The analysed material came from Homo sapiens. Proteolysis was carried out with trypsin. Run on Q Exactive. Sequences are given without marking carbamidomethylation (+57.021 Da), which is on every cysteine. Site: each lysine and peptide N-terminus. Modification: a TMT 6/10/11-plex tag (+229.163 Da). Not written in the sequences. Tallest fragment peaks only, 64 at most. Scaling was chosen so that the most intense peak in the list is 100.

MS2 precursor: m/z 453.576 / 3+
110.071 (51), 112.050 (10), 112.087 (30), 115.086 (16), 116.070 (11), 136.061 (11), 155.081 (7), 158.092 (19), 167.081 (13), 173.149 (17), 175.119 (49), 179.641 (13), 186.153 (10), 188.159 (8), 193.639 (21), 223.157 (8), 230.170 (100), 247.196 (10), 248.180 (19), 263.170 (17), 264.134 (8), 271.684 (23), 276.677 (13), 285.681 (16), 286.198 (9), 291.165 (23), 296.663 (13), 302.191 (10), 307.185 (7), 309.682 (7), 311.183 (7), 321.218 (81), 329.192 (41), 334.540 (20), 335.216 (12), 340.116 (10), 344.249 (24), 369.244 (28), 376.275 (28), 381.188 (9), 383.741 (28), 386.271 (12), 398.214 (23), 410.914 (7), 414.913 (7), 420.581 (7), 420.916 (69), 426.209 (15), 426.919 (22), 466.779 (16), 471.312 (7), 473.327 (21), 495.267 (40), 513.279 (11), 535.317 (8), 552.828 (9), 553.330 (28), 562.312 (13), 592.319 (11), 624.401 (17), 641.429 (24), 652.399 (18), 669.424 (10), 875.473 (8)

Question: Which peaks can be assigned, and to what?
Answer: 112.087 (immonium R-NH3) | 158.092 (y1-NH3) | 175.119 (y1) | 193.639 (b1²⁺) | 230.170 (cleaved tag) | 276.677 (b3-H2O²⁺) | 285.681 (b3²⁺) | 296.663 (y6-H3PO4²⁺) | 311.183 (y3-H2O) | 329.192 (y3) | 335.216 (b4²⁺) | 383.741 (b5²⁺) | 386.271 (b1) | 398.214 (y4-H3PO4) | 420.916 (precursor-H3PO4³⁺) | 466.779 (b7-H3PO4²⁺) | 495.267 (y5-H3PO4) | 553.330 (b3-NH3) | 592.319 (y6-H3PO4) | 641.429 (a4) | 652.399 (b4-NH3) | 669.424 (b4) | 875.473 (y9-H3PO4)

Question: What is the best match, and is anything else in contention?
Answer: RPSVPPS(+79.97)PGR [0.99]

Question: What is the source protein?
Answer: 1-phosphatidylinositol 3-phosphate 5-kinase (PIKFYVE, Q9Y2I7), residues 1520 to 1529.

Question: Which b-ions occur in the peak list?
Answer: b1, b3, b4 and b5.

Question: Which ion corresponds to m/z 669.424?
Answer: Identity of m/z 669.424: b4 - the first 4 residues (RPSV), charge 1+.

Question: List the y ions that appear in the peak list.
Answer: y1 and y3.